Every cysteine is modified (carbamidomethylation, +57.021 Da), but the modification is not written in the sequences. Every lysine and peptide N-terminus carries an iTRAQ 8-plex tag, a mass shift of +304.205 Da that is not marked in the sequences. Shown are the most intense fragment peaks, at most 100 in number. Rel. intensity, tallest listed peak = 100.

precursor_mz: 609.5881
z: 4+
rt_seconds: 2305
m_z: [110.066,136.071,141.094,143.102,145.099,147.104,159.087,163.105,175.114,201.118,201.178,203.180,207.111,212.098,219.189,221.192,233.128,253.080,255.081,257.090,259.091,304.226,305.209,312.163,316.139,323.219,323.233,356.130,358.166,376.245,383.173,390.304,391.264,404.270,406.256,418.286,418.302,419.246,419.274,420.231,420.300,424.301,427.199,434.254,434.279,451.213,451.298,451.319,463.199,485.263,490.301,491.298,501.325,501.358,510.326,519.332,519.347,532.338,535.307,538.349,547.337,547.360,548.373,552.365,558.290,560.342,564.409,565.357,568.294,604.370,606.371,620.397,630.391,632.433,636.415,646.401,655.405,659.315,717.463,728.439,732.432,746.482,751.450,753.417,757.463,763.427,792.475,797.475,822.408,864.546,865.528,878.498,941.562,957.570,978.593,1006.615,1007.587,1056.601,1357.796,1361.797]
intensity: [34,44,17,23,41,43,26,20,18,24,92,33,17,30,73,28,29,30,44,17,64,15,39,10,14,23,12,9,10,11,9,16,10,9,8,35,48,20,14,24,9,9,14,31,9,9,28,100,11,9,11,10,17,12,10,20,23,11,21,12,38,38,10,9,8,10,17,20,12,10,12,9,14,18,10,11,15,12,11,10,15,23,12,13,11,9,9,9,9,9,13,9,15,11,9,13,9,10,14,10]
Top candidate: ITLNFNPNPYFEETK
Match confidence: high, 90%
Mods: only the fixed ones; Calculated monoisotopic mass: 2434.2994 Da; Precursor mass error: +9.8 ppm; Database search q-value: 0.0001; Protein: Uncharacterized protein (Ahy_A01g000080, A0A445EJD7); Observed mass: 2434.323 Da; Residues the ladder does not order: F5-N6, P7-E13
Fragment assignments:
- a1, 390.304
- b1, 418.302
- y1, 451.319
- b2, 519.347
- y2, 552.365
- b3, 632.433
- b4, 746.482
- b6, 1007.587

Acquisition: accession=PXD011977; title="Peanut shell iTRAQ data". Taxonomy: Arachis hypogaea. Sample conditions: run type: fraction series; material: shell; extract: high-pH reversed-phase peptide fraction; itraq channels: mixed treatment conditions. Proteolysis: trypsin. The instrument was TripleTOF 5600.